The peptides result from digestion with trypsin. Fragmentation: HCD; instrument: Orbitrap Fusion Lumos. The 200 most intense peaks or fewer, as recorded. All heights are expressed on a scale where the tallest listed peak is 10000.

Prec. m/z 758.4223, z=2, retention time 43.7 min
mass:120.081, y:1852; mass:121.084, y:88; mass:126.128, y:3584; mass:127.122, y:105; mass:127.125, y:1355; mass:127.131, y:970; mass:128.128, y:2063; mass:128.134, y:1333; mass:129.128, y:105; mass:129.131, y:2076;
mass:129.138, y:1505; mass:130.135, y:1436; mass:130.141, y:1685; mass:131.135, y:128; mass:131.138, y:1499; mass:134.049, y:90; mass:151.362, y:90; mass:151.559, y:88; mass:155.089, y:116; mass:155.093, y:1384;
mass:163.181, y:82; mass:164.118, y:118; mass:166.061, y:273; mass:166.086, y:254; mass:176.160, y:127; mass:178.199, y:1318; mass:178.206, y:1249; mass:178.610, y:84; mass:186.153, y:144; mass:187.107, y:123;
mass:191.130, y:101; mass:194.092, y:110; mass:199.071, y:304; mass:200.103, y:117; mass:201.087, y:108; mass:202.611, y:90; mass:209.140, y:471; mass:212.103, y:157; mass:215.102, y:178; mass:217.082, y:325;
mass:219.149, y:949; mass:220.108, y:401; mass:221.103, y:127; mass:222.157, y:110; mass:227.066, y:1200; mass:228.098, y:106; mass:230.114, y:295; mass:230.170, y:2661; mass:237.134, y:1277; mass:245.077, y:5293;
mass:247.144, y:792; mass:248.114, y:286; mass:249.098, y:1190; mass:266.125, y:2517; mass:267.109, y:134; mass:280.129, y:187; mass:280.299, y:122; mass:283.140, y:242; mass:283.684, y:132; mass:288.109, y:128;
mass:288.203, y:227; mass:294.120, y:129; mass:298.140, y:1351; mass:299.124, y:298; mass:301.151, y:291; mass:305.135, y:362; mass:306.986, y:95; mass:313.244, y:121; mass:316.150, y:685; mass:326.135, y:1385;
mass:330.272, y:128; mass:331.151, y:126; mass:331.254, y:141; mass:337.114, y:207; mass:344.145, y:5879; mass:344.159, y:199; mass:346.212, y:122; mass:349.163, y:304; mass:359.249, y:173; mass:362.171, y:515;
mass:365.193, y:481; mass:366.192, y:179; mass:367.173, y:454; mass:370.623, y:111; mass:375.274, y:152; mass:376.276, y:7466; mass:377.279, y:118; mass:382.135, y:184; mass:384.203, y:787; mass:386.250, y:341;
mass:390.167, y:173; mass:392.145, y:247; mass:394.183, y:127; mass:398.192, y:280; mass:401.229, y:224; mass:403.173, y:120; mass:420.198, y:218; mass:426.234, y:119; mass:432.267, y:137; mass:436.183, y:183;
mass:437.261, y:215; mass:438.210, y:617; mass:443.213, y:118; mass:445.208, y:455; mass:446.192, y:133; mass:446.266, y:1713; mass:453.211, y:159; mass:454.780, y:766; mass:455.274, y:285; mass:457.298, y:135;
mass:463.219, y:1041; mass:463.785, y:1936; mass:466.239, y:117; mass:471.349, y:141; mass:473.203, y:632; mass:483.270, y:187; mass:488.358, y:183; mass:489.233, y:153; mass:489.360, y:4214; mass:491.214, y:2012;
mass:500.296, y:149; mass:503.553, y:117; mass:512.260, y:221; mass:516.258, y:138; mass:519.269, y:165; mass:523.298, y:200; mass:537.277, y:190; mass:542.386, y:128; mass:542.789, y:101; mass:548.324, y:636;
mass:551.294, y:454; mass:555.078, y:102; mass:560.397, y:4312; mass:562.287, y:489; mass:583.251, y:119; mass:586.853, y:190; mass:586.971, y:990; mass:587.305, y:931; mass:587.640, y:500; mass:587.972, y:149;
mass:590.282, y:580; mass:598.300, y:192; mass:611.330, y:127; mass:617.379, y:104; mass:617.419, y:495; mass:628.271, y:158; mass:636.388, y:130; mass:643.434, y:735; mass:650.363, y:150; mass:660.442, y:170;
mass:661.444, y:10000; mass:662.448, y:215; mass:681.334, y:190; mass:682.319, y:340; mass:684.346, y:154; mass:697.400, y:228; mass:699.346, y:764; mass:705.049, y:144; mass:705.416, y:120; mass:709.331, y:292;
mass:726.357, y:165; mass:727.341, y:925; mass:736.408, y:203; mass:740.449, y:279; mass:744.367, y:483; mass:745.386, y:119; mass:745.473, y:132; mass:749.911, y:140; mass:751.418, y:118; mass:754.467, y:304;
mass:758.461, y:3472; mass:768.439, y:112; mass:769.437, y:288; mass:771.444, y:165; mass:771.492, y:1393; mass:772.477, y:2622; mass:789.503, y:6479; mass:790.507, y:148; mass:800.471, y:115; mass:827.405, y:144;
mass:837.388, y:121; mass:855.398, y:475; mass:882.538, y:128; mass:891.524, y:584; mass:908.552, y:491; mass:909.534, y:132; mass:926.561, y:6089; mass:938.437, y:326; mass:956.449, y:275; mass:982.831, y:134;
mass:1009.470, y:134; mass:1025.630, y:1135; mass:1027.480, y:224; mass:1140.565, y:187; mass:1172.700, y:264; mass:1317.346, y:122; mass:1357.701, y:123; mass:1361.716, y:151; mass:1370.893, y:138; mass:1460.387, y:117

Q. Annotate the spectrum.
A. F immonium 120.081; F immonium 13C 121.084; reporter ion 126.128; reporter ion 127.122; reporter ion 127.125; reporter ion 127.131; reporter ion 128.128; reporter ion 128.134; reporter ion 129.128; reporter ion 129.131; reporter ion 129.138; reporter ion 130.135; reporter ion 130.141; reporter ion 131.135; reporter ion 131.138; int DV-CO 187.107; int VH-CO 209.140; int QT-H2O 212.103; int DV 215.102; a2 217.082; int VF-CO 219.149; b2-H2O 227.066; int QT 230.114; whole tag 230.170; int VH 237.134; b2 245.077; int VF 247.144; int HQ 266.125; int QTA-H2O 283.140; int QTA 301.151; a3 316.150; b3-H2O 326.135; b3 344.145; int VFV 346.212; int HQT-H2O 349.163; y1-NH3 359.249; int DVF 362.171; int VHQ 365.193; int HQT 367.173; y1 376.276; y1 13C 377.279; int FVH 384.203; y5-H2O²⁺ 386.250; int HQTA 438.210; y6-H2O²⁺ 454.780; y6-NH3²⁺ 455.274; a4 463.219; y6²⁺ 463.785; int VHQT 466.239; y2-H2O 471.349; b4-H2O 473.203; int VFVH 483.270; y2 489.360; b4 491.214; int FVHQ 512.260; y3-H2O 542.386; y3 560.397; a5 562.287; y8²⁺ 586.853; b5 590.282; y9²⁺ 636.388; y4-H2O 643.434; y4 661.444; y4 13C 662.448; a6 699.346; b6-H2O 709.331; b6 727.341; precursor-NH3²⁺ 749.911; y5-H2O 771.492; y5-NH3 772.477; y5 789.503; y5 13C 790.507; a7 827.405; b7-H2O 837.388; b7 855.398; y6-H2O 908.552; y6-NH3 909.534; y6 926.561; b8-H2O 938.437; b8 956.449; b9-H2O 1009.470; y7 1025.630; b9 1027.480; b10 1140.565; y8 1172.700

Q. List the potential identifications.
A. EDVFVHQTAIK(+229.16), almost certain, 99%